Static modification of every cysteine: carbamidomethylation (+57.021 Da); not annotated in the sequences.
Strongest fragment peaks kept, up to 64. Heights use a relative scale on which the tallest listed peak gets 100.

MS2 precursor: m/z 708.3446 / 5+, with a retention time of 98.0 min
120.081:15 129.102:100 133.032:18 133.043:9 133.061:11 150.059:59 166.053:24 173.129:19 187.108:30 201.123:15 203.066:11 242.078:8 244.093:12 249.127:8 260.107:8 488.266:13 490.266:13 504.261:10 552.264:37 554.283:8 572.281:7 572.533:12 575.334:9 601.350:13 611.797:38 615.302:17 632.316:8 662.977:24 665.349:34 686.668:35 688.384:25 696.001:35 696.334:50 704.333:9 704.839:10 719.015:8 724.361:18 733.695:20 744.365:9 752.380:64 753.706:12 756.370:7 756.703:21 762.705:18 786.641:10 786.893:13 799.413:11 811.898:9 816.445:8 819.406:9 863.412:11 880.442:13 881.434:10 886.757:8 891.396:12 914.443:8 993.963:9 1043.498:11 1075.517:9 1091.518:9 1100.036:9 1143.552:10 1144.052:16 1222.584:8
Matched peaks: 120.081 [immonium F]; 133.043 [immonium C(cam)]; 166.053 [y1]; 187.108 [a2]; 201.123 [y2-CH4SO]; 203.066 [internal SD]; 244.093 [internal EN]; 260.107 [internal CV]; 488.266 [y4-CH4SO]; 490.266 [b4]; 552.264 [y4]; 554.283 [b9++]; 601.350 [y5-CH4SO]; 611.797 [b10++]; 662.977 [b17+++]; 665.349 [y5]; 688.384 [y6-CH4SO]; 696.001 [b18+++]; 696.334 [b18+++ M+1]; 704.333 [b12++]; 704.839 [b12++ M+1]; 733.695 [b19+++]; 752.380 [y6]; 753.706 [y20+++]; 762.705 [b20+++]; 811.898 [b14++]; 816.445 [y7-CH4SO]; 819.406 [b22+++]; 863.412 [y7-NH3]; 880.442 [y7]; 886.757 [b24+++]; 993.963 [b17++]; 1043.498 [b18++]; 1075.517 [y10-CH4SO]; 1091.518 [b19-NH3++]; 1100.036 [b19++]; 1143.552 [b20++]; 1144.052 [b20++ M+1]; 1222.584 [b10]
Peptide: DVKFFENRAN[Deamidated]GQSKGFCVISLGSDQSIRMVM[Oxidation], probable; DVKFFENRAN[Deamidated]GQSKGFCVISLGSDQSIRM[Oxidation]VM, outside chance
These differ only in where the modification sits.
Mods: deamidation on N10 and oxidation on M31
Elemental formula: C151H241N43O49S3
Calculated mass: 3536.6850 Da
Matched intensity: 60%
Cleavages seen: 16 of 30
From protein: Cleavage and polyadenylation specificity factor subunit 6 (LOC113500207, A0A7E5W943)
Protein positions: 114-144
Precursor neutral mass: 3536.687 Da

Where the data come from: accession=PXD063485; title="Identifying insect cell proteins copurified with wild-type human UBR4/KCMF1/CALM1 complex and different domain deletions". The sample derives from Trichoplusia ni. The sample: strain: High Five cells; material: purified recombinant human UBR4/KCMF1/CALM1 complex with copurified insect proteins; extract: HisTrap affinity and size-exclusion purification. Proteolysis was carried out with Asp-N. The instrument in this experiment was Orbitrap Exploris 480; ions were fragmented by HCD.